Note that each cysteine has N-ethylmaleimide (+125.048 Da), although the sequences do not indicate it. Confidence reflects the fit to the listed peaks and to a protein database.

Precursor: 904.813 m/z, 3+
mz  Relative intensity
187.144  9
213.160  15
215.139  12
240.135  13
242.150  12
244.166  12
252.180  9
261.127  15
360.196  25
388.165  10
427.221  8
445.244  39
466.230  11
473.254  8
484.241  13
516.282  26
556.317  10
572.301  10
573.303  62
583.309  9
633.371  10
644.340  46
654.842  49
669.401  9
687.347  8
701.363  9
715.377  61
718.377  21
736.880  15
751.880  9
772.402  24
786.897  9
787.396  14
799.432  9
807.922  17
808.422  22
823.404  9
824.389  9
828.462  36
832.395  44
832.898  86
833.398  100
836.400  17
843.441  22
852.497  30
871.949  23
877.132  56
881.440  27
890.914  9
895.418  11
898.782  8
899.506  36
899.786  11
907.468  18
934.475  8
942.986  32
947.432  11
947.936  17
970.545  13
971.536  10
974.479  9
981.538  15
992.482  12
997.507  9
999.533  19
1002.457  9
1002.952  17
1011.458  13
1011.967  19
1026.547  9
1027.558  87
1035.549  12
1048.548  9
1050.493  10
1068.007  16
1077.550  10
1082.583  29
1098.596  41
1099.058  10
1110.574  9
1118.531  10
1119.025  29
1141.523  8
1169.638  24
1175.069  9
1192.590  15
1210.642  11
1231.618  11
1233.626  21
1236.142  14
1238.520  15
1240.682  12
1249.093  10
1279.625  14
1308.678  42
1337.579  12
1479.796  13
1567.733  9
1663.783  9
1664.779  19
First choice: GALPQR[Label:13C(6)15N(4)]PPAM[Oxidation]TSPAAAAAGAALAAGAPYR[Label:13C(6)15N(4)]
Assignment confidence: secure, 99%
Mods: a heavy SILAC label on R6, oxidation on M10 and a heavy SILAC label on R29; Theoretical neutral mass: 2711.4080 Da; Intensity explained: 39%; Bond coverage: 16 of 28; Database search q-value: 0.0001; Protein match: Protein alan shepard (shep, Q8MSV2)
Identified fragments:
445.244,y3 +PYR[Label:13C(6)15N(4)]
516.282,y4 +A
573.303,y5 +G
644.340,y6 +A
715.377,y7 +A
828.462,y8 +L
899.506,y9 +A
970.545,y10 +A
1027.558,y11 +G
1098.596,y12 +A
1169.638,y13 +A
1479.796,y17
1236.142,y26 2+
242.150,b3 +GAL
633.371,b6 +PQR[Label:13C(6)15N(4)]
1233.626,b12
701.363,b14 2+ +PA
736.880,b15 2+ +A
772.402,b16 2+ +A
807.922,b17 2+ +A
843.441,b18 2+ +A
871.949,b19 2+ +G
907.468,b20 2+ +A
942.986,b21 2+ +A
999.533,b22 2+ +L
934.475,b21-NH3 2+
240.135,int(PAA)
808.422,b17 2+ isotope

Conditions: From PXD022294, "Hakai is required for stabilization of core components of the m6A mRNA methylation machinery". Source species: Drosophila melanogaster. The sample: strain: S2R+; material: cells; silac mix: Hakai knockdown (heavy) vs lacZ control knockdown (light), forward. Proteins were cut into peptides with trypsin. MS instrument: Q Exactive Plus | fragmentation: HCD.